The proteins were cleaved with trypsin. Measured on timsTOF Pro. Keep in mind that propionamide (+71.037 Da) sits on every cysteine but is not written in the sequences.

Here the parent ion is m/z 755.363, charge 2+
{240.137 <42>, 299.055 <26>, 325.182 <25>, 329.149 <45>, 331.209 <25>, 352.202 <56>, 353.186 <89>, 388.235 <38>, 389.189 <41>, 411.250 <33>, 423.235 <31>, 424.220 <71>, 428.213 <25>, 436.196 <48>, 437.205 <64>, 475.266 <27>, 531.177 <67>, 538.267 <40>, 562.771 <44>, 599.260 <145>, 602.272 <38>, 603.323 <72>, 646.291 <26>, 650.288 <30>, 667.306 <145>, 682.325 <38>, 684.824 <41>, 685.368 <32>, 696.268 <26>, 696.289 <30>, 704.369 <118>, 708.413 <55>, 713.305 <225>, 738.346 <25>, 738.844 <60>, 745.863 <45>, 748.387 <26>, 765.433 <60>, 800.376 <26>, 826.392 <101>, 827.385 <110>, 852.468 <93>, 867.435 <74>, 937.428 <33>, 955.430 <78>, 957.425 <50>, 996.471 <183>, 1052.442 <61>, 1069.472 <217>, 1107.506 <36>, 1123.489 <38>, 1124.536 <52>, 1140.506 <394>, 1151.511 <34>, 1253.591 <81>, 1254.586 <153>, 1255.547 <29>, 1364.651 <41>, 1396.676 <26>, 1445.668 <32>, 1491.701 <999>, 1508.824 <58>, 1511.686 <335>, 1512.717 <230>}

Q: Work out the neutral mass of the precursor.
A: In daltons, 1508.711, from (m/z − 1.00728) × 2.

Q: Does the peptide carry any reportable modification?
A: No.

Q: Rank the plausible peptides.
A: QQIANELNYSCR
Estimated confidence: almost certain

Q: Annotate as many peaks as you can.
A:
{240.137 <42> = ?, 299.055 <26> = ?, 325.182 <25> = ?, 329.149 <45> = ?, 331.209 <25> = ?, 352.202 <56> = b3-H2O, 353.186 <89> = ?, 388.235 <38> = ?, 389.189 <41> = ?, 411.250 <33> = ?, 423.235 <31> = b4-H2O, 424.220 <71> = b4-NH3, 428.213 <25> = int. IANE, 436.196 <48> = y3, 437.205 <64> = ?, 475.266 <27> = ?, 531.177 <67> = ?, 538.267 <40> = ?, 562.771 <44> = ?, 599.260 <145> = y4, 602.272 <38> = ?, 603.323 <72> = ?, 646.291 <26> = ?, 650.288 <30> = ?, 667.306 <145> = b6-NH3, 682.325 <38> = y11-H2O 2+, 684.824 <41> = ?, 685.368 <32> = ?, 696.268 <26> = ?, 696.289 <30> = ?, 704.369 <118> = ?, 708.413 <55> = ?, 713.305 <225> = y5, 738.346 <25> = ?, 738.844 <60> = ?, 745.863 <45> = ?, 748.387 <26> = ?, 765.433 <60> = ?, 800.376 <26> = ?, 826.392 <101> = y6, 827.385 <110> = ?, 852.468 <93> = ?, 867.435 <74> = ?, 937.428 <33> = ?, 955.430 <78> = y7, 957.425 <50> = ?, 996.471 <183> = ?, 1052.442 <61> = y8-NH3, 1069.472 <217> = y8, 1107.506 <36> = ?, 1123.489 <38> = y9-NH3, 1124.536 <52> = ?, 1140.506 <394> = y9, 1151.511 <34> = ?, 1253.591 <81> = y10, 1254.586 <153> = ?, 1255.547 <29> = ?, 1364.651 <41> = ?, 1396.676 <26> = ?, 1445.668 <32> = ?, 1491.701 <999> = ?, 1508.824 <58> = ?, 1511.686 <335> = ?, 1512.717 <230> = ?}

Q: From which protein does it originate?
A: WASH complex subunit 5 (WASHC5, Q12768), residues 959 to 970.

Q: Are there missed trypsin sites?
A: Zero missed sites.